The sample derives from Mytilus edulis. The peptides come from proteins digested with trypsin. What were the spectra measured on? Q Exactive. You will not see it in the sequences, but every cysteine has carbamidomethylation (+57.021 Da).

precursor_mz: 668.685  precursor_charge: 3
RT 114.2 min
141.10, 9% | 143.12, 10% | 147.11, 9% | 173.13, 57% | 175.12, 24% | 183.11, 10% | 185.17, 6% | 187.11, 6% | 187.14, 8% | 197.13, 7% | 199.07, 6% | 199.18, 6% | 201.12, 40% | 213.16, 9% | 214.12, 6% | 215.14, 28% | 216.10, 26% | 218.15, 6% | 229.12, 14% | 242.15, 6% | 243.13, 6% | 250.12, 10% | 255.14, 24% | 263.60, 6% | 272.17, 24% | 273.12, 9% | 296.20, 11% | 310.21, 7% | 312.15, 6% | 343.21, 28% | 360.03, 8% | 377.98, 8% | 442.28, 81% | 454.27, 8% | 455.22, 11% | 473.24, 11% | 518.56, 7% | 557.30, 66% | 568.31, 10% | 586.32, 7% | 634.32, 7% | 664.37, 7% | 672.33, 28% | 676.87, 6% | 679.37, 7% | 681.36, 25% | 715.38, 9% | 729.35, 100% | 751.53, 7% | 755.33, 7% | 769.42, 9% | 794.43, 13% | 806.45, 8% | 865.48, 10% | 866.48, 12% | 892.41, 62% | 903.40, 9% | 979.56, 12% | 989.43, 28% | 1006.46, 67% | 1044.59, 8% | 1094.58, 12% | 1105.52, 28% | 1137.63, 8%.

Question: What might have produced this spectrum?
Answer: SLNTGIVTLVNYGDDVAPR
Confidence: 99%

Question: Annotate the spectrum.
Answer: 173.13 is a2, 175.12 is y1, 183.11 is b2-H2O, 185.17 is IV-CO internal, 187.14 is TL-CO internal, 197.13 is TL-H2O internal, 201.12 is b2, 213.16 is IV internal, 214.12 is VN internal, 215.14 is TL internal, 216.10 is NT internal, 255.14 is y2-NH3, 272.17 is y2, 273.12 is NTG internal, 343.21 is y3, 442.28 is y4, 455.22 is b5-H2O, 473.24 is b5, 557.30 is y5, 568.31 is b6-H2O, 586.32 is b6, 672.33 is y6, 729.35 is y7, 769.42 is b8-NH3, 892.41 is y8, 989.43 is y9-NH3, 1006.46 is y9, 1105.52 is y10

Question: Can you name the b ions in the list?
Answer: b2, b5 and b6.

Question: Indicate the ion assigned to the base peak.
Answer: The ion y7 gives the peak at m/z 729.35; it corresponds to the last 7 residues (GDDVAPR), charge 1+.

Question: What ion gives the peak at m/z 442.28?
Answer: The peak at m/z 442.28 is the ion y4, which here means the last 4 residues (VAPR), charge 1+.

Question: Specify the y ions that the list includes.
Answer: y1, y2, y3, y4, y5, y6, y7, y8, y9 and y10.